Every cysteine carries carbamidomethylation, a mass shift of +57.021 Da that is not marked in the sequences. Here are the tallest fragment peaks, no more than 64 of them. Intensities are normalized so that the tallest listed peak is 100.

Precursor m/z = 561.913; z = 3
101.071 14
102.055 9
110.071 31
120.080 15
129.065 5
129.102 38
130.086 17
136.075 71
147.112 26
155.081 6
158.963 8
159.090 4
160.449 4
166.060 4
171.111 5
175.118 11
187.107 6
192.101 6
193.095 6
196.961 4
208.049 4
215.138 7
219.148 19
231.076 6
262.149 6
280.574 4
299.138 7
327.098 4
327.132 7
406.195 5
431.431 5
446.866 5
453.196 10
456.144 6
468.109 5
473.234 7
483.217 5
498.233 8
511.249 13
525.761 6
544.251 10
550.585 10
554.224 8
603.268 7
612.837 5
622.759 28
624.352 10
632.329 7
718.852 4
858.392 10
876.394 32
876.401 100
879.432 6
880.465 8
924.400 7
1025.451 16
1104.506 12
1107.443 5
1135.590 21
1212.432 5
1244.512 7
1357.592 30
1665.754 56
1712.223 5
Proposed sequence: YYLHDDREGEGSDK
Match confidence: 90%
Mods: none
Calculated monoisotopic mass: 1682.7172 Da
Explained intensity: 35%
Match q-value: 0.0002
From protein: Thyroid hormone receptor-associated protein 3 (THRAP3, Q9Y2W1)
Protein positions: 880-893
Taxon: Homo sapiens
Precursor neutral mass: 1682.717 Da
Order not shown by the fragments: D5-E10, G11-D13
Assignments: 102.06 is Imm-E, 110.07 is Imm-H, 129.10 is y1-18, 130.09 is y1-17, 136.08 is Imm-Y, 147.11 is y1, 299.14 is a2, 327.13 is b2, 406.20 is y4, 554.22 is y10^2, 622.76 is y11^2, 1107.44 is y10, 1244.51 is y11, 1357.59 is y12

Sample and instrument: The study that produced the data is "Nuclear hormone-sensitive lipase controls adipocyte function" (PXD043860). The sample was sourced from Homo sapiens. Digestion protease: trypsin. Spectrometer: Q Exactive. Charge deconvolution was applied to those fragments whose charge was readable.